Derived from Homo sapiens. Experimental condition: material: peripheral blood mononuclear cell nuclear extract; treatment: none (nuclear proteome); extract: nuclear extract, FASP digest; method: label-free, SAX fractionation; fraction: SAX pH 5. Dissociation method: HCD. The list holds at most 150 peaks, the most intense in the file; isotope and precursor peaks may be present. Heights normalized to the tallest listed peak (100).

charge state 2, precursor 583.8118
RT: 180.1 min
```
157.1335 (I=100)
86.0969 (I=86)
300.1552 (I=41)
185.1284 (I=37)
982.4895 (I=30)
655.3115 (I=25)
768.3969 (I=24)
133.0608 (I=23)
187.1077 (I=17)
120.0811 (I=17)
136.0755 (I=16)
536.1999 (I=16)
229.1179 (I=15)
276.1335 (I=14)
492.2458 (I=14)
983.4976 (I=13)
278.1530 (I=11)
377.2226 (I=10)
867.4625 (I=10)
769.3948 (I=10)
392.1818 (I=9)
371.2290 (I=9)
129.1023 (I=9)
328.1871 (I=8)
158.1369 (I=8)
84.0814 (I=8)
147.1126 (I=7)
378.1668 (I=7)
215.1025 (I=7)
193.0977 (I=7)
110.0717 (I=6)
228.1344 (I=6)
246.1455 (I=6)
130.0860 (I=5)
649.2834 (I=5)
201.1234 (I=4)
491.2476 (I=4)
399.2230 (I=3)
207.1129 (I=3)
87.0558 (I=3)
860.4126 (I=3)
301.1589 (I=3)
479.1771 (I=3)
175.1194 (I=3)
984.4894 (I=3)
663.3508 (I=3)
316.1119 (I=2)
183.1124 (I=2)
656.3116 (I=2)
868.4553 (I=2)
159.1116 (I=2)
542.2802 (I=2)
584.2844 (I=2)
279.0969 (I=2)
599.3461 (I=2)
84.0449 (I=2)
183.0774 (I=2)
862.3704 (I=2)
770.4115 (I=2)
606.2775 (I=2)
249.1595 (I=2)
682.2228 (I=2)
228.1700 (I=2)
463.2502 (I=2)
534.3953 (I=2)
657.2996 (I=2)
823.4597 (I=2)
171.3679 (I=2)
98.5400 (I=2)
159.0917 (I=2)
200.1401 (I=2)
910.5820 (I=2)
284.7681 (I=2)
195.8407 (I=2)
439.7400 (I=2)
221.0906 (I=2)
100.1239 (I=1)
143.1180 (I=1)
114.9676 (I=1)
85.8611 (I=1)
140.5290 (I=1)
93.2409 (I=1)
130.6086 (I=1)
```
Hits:
1. ALDVLYDVMK (confidence 99%)
Mods: none; Formula: C53H87N11O16S; Monoisotopic mass: 1165.6053 Da; Explained intensity: 76%; Organism: Homo sapiens
Assignments: 147.1126 -> y1, 278.1530 -> y2, 377.2226 -> y3, 492.2458 -> y4, 655.3115 -> y5, 768.3969 -> y6, 867.4625 -> y7, 982.4895 -> y8, 185.1284 -> b2, 300.1552 -> b3, 399.2230 -> b4, 129.1023 -> y1-H2O, 130.0860 -> y1-NH3, 157.1335 -> a2, 371.2290 -> a4, 187.1077 -> int. DV-CO, 201.1234 -> int. LD-CO, 215.1025 -> int. DV, 229.1179 -> int. LD, 279.0969 -> int. YD, 328.1871 -> int. LDV, 378.1668 -> int. YDV, 392.1818 -> int. LYD, 491.2476 -> int. DVLY, 84.0814 -> K-NH3 immonium, 86.0969 -> L/I immonium, 136.0755 -> Y immonium, 158.1369 -> a2 isotope, 301.1589 -> b3 isotope, 656.3116 -> y5 isotope, 769.3948 -> y6 isotope, 983.4976 -> y8 isotope